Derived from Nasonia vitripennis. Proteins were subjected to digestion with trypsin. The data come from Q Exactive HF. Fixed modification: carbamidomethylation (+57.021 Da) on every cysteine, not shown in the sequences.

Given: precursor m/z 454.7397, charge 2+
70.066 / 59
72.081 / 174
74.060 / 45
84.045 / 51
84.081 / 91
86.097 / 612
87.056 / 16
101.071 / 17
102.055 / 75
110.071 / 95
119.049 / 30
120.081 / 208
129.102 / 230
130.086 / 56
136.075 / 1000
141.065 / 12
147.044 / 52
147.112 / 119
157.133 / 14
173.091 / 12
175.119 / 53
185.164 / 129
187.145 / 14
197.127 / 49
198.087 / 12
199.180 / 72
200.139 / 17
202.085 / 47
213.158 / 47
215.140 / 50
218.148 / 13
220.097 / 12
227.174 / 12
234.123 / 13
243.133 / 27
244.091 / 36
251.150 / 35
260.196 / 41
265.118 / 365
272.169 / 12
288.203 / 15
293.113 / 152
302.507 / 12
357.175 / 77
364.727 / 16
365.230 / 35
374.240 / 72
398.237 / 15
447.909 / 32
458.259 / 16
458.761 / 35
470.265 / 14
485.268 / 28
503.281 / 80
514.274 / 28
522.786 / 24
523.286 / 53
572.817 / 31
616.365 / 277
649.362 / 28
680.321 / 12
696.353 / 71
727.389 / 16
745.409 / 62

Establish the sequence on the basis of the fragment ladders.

The precursor m/z of 454.7397 at charge 2+ translates to a neutral mass of 907.465 Da.

y series, C-terminal end first, starting from the mass of water plus a proton (19.018):
y1 147.112: +128.094 = K
y2 260.196: +113.084 = L/I
y3 374.240: +114.044 = N
y4 503.281: +129.041 = E
y5 616.365: +113.084 = L/I
y6 745.409: +129.044 = E
Remaining mass between the last y ion and MH+: 163.06 = Y

Peptide matched to the spectrum: YEIENLK, computed mass 907.465 Da. The masses do not tell L from I, so that choice is not read from the ladders.

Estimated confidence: 99%
Fragment assignments:
- 84.045: E-H2O immonium
- 84.081: K-NH3 immonium
- 86.097: L/I immonium
- 87.056: N immonium
- 102.055: E immonium
- 129.102: y(1)-H2O
- 130.086: y(1)-NH3
- 136.075: Y immonium
- 147.112: y(1)
- 215.140: int EI-CO
- 243.133: int EI
- 244.091: int EN
- 260.196: y(2)
- 265.118: a(2)
- 293.113: b(2)
- 357.175: int IEN
- 374.240: y(3)
- 485.268: y(4)-H2O
- 503.281: y(4)
- 616.365: y(5)
- 727.389: y(6)-H2O
- 745.409: y(6)